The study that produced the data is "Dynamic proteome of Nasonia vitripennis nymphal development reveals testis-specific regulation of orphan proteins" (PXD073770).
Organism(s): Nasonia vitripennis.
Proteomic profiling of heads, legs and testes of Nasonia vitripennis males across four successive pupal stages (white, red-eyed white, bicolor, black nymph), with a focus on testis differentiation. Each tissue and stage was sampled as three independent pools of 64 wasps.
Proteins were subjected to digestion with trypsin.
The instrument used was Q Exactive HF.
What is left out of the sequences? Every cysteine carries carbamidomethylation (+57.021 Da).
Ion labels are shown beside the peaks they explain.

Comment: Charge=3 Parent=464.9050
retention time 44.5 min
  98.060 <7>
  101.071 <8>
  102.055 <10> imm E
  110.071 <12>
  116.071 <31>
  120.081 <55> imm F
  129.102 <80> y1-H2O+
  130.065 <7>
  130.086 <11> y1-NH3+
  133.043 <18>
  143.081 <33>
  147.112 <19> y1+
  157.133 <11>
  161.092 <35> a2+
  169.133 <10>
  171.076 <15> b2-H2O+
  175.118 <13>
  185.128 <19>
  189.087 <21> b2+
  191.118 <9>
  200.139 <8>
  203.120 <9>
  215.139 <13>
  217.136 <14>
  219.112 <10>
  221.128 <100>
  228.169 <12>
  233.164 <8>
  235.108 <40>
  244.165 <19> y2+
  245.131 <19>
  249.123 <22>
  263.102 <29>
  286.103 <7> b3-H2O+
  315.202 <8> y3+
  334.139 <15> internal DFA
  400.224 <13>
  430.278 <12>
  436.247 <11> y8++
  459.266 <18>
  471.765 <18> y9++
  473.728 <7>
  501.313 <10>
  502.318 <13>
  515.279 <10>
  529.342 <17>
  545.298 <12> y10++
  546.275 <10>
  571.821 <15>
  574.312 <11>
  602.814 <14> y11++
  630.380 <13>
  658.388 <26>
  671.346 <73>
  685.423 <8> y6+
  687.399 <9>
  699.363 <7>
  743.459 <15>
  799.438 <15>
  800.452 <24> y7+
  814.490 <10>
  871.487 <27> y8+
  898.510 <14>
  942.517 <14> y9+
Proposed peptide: STDFAADLEKAPK (prob. 0.99)
PTMs: none; Chemical formula: C61H97N15O22; Bonds covered: 9 of 12; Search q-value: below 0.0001; Protein: Uncharacterized protein (100679541, A0A7M7GDR0); Residues: 52-64; Species: Nasonia vitripennis; Observed mass: 1391.693 Da
Probably co-isolated: TFIMVKPDGVQR, 3+, precursor 464.26. Ions: y1+ 175.12; b2+ 249.12; y4+ 459.27; y6+ 671.35; y7+ 799.44; y8+ 898.51